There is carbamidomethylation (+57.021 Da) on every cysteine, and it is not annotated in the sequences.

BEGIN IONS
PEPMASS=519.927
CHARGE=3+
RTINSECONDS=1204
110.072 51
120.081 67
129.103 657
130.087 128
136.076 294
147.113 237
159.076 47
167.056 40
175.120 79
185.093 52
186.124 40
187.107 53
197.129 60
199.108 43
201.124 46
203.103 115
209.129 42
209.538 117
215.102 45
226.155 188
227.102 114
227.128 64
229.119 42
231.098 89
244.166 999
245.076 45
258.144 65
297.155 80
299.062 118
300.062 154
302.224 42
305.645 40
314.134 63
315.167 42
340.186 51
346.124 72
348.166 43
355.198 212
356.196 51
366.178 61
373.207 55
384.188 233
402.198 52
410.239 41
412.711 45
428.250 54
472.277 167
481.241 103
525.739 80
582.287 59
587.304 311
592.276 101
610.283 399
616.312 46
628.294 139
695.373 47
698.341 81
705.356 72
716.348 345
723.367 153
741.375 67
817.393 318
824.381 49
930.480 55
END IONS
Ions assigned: y1 147.11 | y2 244.17 | y3 373.21 | y3^2+ 187.11 | y4 472.28 | y5 587.30 | y6 716.35 | y7 817.39 | y8 930.48 | b3 315.17 | b4 402.20 | b6 628.29 | b7 741.38 | y1-18 129.10 | y1-17 130.09 | y2-18 226.16 | y3-18 355.20 | y6-18 698.34 | b3-18 297.16 | b4-18 384.19 | b5-18 481.24 | b6-18 610.28 | b6-18^2+ 305.65 | b7-18 723.37 | b8-18^2+ 412.71 | a2 159.08 | internal SP 185.09 | internal GK 186.12 | internal PE-28 199.11 | internal VE-28 201.12 | internal TE-28 203.10 | internal DV 215.10 | internal PE 227.10 | internal VE 229.12 | internal TE 231.10 | internal ED 245.08 | internal SPE 314.13 | internal PEL 340.19 | internal TED 346.12
Peptide: EGKSPELTEDVEPK 0.99
Formula: C66H108N16O27; Monoisotopic mass: 1556.7570 Da; Bonds covered: 10 of 13; Neutral mass: 1556.759 Da; Stretches of unproven order: E1-K3, P5-E6

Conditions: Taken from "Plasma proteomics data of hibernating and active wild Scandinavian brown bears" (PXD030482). Organism(s): Ursus arctos arctos. The sample: material: blood plasma (EDTA); extract: 50K MWCO filter permeate. Enzymatic digestion was performed using trypsin. Acquisition: HCD on Q Exactive HF.